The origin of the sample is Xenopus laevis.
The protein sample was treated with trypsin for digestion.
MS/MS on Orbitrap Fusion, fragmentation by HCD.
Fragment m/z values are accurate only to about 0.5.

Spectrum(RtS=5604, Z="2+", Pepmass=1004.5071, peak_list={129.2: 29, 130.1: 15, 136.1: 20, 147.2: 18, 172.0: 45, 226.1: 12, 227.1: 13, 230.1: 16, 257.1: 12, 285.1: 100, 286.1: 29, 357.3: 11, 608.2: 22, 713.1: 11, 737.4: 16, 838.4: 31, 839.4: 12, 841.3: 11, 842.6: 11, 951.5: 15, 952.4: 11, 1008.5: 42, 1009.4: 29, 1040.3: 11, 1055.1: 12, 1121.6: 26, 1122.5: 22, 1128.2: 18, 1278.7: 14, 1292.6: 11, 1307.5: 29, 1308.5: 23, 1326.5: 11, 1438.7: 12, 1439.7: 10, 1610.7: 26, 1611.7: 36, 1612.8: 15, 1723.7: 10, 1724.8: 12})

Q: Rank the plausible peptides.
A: NGIIGDMGELGITESFQVK, very high

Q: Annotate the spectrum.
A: {"y1-H2O": 129.2, "y1": 147.2, "b2": 172.0, "a3": 257.1, "b3": 285.1, "y5": 608.2, "y6": 737.4, "y7": 838.4, "y7 M+1": 839.4, "y8": 951.5, "y8 M+1": 952.4, "y9": 1008.5, "y9 M+1": 1009.4, "y10": 1121.6, "y10 M+1": 1122.5, "y12": 1307.5, "y12 M+1": 1308.5, "y13": 1438.7, "y13 M+1": 1439.7, "y15": 1610.7, "y16": 1723.7, "y16 M+1": 1724.8}

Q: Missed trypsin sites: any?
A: None.

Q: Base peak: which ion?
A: The ion b3 gives the peak at m/z 285.1; it corresponds to the first 3 residues (NGI), charge 1+.